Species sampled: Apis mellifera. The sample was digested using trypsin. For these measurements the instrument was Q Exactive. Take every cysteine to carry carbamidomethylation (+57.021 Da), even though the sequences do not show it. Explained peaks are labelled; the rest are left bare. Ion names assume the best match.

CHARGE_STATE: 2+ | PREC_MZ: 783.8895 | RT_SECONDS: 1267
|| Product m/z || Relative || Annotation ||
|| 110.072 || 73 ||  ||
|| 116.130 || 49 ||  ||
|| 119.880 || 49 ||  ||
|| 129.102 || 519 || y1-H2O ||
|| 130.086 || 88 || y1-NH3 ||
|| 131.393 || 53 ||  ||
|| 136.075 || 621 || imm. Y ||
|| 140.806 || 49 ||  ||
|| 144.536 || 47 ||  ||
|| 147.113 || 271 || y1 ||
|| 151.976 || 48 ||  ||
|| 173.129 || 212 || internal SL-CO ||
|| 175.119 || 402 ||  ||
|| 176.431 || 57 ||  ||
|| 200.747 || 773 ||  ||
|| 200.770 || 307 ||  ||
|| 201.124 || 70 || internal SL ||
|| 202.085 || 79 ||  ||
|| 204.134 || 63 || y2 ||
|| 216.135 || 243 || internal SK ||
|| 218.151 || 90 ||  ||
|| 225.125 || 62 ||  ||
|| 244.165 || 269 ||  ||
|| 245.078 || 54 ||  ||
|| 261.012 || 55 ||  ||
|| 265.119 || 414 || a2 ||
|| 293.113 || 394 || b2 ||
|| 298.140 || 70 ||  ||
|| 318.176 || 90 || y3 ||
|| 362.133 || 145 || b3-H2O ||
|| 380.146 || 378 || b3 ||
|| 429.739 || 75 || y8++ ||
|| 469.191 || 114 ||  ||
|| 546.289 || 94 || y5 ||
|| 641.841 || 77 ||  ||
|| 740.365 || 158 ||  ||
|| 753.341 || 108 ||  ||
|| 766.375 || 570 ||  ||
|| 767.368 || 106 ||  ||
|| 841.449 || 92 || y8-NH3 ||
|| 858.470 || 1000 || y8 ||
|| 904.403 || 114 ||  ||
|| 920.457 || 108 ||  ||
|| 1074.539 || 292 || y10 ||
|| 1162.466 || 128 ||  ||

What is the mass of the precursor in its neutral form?
The value is 1565.764 Da, the product of (m/z − 1.00728) and 2.

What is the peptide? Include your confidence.
YESLTDPSKLDNGK
Estimated confidence: 99%